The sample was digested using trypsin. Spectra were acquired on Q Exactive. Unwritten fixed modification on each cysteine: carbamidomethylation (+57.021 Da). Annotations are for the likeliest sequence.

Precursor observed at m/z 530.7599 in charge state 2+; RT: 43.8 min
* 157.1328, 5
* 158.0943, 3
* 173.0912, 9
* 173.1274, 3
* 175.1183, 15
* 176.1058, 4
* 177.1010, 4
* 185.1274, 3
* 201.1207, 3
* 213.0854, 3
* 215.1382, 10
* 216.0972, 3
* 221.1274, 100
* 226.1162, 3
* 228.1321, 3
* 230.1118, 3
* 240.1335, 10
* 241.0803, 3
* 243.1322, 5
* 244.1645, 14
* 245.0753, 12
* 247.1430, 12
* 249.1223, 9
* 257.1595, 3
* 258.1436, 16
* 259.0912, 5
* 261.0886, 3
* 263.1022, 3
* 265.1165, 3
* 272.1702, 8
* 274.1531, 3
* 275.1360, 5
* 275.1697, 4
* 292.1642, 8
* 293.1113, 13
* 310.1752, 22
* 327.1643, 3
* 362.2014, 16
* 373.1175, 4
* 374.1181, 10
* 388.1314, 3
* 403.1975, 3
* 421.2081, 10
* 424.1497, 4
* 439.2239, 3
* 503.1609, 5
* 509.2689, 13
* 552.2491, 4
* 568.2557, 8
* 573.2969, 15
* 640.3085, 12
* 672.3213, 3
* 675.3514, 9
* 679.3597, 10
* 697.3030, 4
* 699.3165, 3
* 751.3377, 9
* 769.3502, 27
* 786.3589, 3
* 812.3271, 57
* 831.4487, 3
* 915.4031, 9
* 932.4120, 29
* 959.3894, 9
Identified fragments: -
Candidate: no confident match
Precursor neutral mass: 1059.505 Da